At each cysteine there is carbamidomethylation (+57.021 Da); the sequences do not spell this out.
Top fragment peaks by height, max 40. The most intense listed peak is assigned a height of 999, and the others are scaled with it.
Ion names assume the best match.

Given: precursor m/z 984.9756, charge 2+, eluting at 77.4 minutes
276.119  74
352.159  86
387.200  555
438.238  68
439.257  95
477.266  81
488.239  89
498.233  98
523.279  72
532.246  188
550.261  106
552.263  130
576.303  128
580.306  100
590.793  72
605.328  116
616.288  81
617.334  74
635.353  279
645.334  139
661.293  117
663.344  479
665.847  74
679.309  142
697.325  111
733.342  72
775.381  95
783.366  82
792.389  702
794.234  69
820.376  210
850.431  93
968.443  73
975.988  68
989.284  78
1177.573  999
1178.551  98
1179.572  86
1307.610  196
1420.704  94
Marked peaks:
y6: 733.342
y7: 820.376
y10: 1177.573
b3: 387.200
b4: 550.261
b5: 663.344
b6: 792.389
y13-NH3^2: 783.366
b4-H2O: 532.246
b5-H2O: 645.334
a5: 635.353
precursor-H2O^2: 975.988
Possible sequences:
1. SWLYLEPIFSSEDINR, 0.90
Mods: none; Error: -13.3 ppm; Matched intensity: 59%; Bond coverage: 6 of 15; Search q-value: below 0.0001; Order not fixed by the main ion series: S1-L3, P7-F9, S11-R16

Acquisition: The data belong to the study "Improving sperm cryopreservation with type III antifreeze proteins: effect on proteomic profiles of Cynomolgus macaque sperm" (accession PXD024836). Experimental condition: organism: Macaca fascicularis; material: sperm. Digestion was done with trypsin. Spectrometer: timsTOF Pro.